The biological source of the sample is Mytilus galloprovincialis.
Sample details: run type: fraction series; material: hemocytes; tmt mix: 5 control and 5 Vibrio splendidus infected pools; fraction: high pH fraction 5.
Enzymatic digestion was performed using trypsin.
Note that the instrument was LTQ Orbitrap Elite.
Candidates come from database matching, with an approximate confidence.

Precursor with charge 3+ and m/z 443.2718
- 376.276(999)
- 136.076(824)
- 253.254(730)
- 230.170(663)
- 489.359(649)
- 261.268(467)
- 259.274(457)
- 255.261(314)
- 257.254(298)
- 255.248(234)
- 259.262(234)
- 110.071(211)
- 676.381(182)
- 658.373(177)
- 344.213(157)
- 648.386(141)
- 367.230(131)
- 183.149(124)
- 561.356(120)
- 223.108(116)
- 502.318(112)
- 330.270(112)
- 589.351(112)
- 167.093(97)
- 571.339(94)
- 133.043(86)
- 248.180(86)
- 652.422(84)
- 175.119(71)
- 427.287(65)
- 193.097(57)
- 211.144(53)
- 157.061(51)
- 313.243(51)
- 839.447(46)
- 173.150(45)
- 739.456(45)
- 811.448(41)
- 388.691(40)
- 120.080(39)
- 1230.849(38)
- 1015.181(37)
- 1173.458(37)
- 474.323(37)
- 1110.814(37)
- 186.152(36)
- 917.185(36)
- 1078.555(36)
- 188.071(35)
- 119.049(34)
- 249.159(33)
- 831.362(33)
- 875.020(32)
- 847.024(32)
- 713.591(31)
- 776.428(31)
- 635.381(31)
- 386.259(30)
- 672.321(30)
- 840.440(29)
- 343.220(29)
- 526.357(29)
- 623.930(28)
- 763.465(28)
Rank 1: K(tmt)SGSSYIK(tmt)
Confidence: 55%
Also possible: (tmt)-KSGSSYIK(tmt) [30%]
Same sequence; the site is what is uncertain.
Source protein: Ganglioside GM2 activator (MGAL_10B020511, A0A8B6EEW7) | Taxon: Mytilus galloprovincialis | Precursor neutral mass: 1326.794 Da
Fragment assignments under the best match:
- Y immonium, 136.076
- cleaved tag, 230.170
- a1+, 330.270
- y1+, 376.276
- b2-H2O+, 427.287
- a3+, 474.323
- y2+, 489.359
- b3+, 502.318
- a4+, 561.356
- b4-H2O+, 571.339
- b4+, 589.351
- a5+, 648.386
- y3+, 652.422
- b5-H2O+, 658.373
- b5+, 676.381
- y4+, 739.456
- a6+, 811.448
- b6+, 839.447